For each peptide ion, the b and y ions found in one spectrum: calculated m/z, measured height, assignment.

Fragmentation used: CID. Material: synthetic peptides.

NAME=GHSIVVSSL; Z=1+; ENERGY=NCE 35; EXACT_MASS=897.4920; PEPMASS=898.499
Product m/z|Relative intensity|assignment
282.120|36|b3
395.204|91|b4
405.234|25|y4
494.272|539|b5
504.303|28|y5
593.341|1000|b6
617.387|36|y6
680.373|535|b7
704.419|52|y7
767.405|708|b8
841.478|3|y8

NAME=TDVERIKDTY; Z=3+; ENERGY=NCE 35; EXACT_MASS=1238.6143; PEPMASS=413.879
Product m/z|Relative intensity|assignment
182.081|23|y1
217.082|112|b2
263.629|1|y4^2
283.129|17|y2
301.151|4|b5^2
316.150|8|b3
320.171|1|y5^2
357.693|2|b6^2
421.740|14|b7^2
445.193|3|b4
462.743|129|y7^2
479.254|20|b8^2
512.277|1000|y8^2
526.251|7|y4
529.777|43|b9^2
569.791|563|y9^2
601.294|2|b5
639.335|5|y5
714.378|3|b6
795.436|1|y6
842.473|4|b7
924.479|1|y7
957.500|1|b8

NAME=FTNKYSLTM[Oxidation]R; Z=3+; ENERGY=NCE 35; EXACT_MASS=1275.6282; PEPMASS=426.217
Product m/z|Relative intensity|assignment
175.119|45|y1
212.105|78|y3^2
246.134|6|b4^2
249.123|278|b2
268.647|112|y4^2
312.163|44|y5^2
322.154|97|y2
327.666|58|b5^2
363.166|23|b3
371.182|160|b6^2
393.694|52|y6^2
423.202|8|y3
457.742|46|y7^2
478.248|37|b8^2
491.261|54|b4
514.763|1000|y8^2
536.286|241|y4
551.766|14|b9^2
565.287|925|y9^2
623.318|152|y5
654.325|55|b5
741.357|130|b6
786.381|53|y6
854.441|28|b7
914.476|2|y7
955.488|1|b8

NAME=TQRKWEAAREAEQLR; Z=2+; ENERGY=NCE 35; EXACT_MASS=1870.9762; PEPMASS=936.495
Product m/z|Relative intensity|assignment
288.203|17|y2
386.215|107|b3
416.262|321|y3
450.738|4|b7^2
451.246|4|y7^2
514.310|74|b4
522.283|8|y9^2
545.304|32|y4
564.307|49|b9^2
616.341|444|y5
628.828|68|b10^2
664.347|33|b11^2
679.844|17|y11^2
700.389|82|b5
743.892|255|y12^2
745.384|311|y6
792.898|175|b13^2
821.942|192|y13^2
829.432|714|b6
849.440|1000|b14^2
900.469|91|b7
901.485|159|y7
971.506|65|b8
972.522|87|y8
1043.559|490|y9
1127.607|511|b9
1172.602|61|y10
1256.649|95|b10
1327.687|105|b11
1358.681|82|y11
1456.729|240|b12
1486.776|98|y12
1584.788|19|b13
1642.877|2|y13
1697.872|88|b14

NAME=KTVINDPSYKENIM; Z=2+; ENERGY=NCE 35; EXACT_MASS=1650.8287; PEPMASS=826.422
Product m/z|Relative intensity|assignment
230.150|1|b2
263.142|13|y2
329.218|31|b3
377.185|7|y3
384.716|2|b7^2
428.232|7|b8^2
442.302|93|b4
491.239|5|y8^2
506.228|17|y4
556.345|44|b5
573.811|10|b10^2
634.323|98|y5
638.333|65|b11^2
662.316|18|y11^2
671.372|1000|b6
695.354|215|b12^2
751.896|964|b13^2
762.374|175|y13^2
768.425|26|b7
797.386|68|y6
855.457|56|b8
884.418|19|y7
981.471|949|y8
1018.520|249|b9
1096.498|74|y9
1146.615|126|b10
1210.541|110|y10
1275.658|77|b11
1323.625|79|y11
1389.701|19|b12
1422.693|37|y12
1502.785|2|b13
1523.741|43|y13

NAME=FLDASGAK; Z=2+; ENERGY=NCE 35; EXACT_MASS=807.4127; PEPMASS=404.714
Product m/z|Relative intensity|assignment
147.113|3|y1
217.124|1|y5^2
218.150|1|y2
261.160|312|b2
274.637|1|y6^2
275.171|9|y3
331.179|4|y7^2
362.203|21|y4
376.187|47|b3
433.241|50|y5
447.224|10|b4
534.256|3|b5
548.267|1000|y6
591.277|1|b6
661.352|68|y7
662.314|28|b7

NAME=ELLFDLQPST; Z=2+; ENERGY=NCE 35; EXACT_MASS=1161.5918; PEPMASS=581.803
Product m/z|Relative intensity|assignment
207.098|12|y2
243.134|183|b2
304.150|474|y3
356.218|234|b3
432.209|256|y4
503.286|143|b4
545.293|183|y5
618.313|106|b5
660.320|213|y6
731.397|593|b6
807.388|225|y7
859.456|1000|b7
920.472|101|y8
956.509|43|b8
1033.556|4|y9
1043.541|24|b9

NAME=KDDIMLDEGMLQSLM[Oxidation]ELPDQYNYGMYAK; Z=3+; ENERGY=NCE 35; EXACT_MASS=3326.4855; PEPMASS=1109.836
Product m/z|Relative intensity|assignment
359.156|8|b3
381.213|30|y3
416.199|5|b7^2
472.240|27|b4
505.226|9|y8^2
509.232|11|b9^2
512.254|20|y4
569.255|58|y9^2
569.275|58|y5
603.281|47|b5
626.769|19|y10^2
631.294|13|b11^2
695.323|11|b12^2
716.365|77|b6
731.837|63|y12^2
732.339|103|y6
738.839|22|b13^2
795.381|24|b14^2
796.359|25|y13^2
831.392|82|b7
846.381|102|y7
868.899|65|b15^2
869.876|52|y14^2
926.418|46|y15^2
933.420|220|b16^2
960.434|73|b8
969.934|28|y16^2
989.962|82|b17^2
1009.445|121|y8
1017.456|42|b9
1033.964|24|y17^2
1038.489|19|b18^2
1090.506|64|y18^2
1096.002|25|b19^2
1137.503|40|y9
1148.496|66|b10
1160.031|36|b20^2
1184.536|29|y20^2
1252.530|50|y10
1261.580|64|b11
1298.584|68|b22^2
1306.571|44|y22^2
1349.583|1000|y11
1380.116|32|b23^2
1389.639|44|b12
1408.627|29|b24^2
1428.634|17|y24^2
1462.667|115|y12
1476.671|42|b13
1485.176|8|y25^2
1542.689|22|y26^2
1555.679|14|b26^2
1589.755|30|b14
1591.710|124|y13
1600.203|4|y27^2
1736.790|21|b15
1738.745|32|y14
1851.829|10|y15
1865.833|5|b16
1938.861|8|y16
1978.917|25|b17